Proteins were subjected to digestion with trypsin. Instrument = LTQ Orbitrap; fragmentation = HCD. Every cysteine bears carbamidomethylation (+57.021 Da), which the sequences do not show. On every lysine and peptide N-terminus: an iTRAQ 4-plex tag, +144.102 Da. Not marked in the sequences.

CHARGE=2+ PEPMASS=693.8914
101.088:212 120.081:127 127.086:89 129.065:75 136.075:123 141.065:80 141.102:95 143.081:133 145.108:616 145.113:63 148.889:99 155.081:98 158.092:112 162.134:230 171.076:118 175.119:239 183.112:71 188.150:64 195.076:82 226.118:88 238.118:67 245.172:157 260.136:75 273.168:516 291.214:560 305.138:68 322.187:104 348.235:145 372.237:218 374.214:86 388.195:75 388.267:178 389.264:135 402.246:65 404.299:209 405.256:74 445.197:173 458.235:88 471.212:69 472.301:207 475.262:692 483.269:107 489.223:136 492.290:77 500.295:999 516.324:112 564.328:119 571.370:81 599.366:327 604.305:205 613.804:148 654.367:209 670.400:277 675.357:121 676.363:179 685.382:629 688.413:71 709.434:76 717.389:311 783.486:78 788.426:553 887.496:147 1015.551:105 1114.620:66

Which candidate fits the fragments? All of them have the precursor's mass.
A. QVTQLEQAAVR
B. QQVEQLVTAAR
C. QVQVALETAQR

C.

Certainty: 99%
Fragment assignments: 500.295 is b3, 475.262 is y4, 685.382 is precursor-NH3++, 145.108 is whole tag, 788.426 is y7, 273.168 is b1, 599.366 is b4, 717.389 is y6, 670.400 is b5, 175.119 is y1, 372.237 is b2, 472.301 is a3, 604.305 is y5, 245.172 is a1, 887.496 is y8, 158.092 is y1-NH3, 483.269 is b3-NH3, 1015.551 is y9, 458.235 is y4-NH3, 374.214 is y3, 571.370 is a4, 783.486 is b6, 1114.620 is y10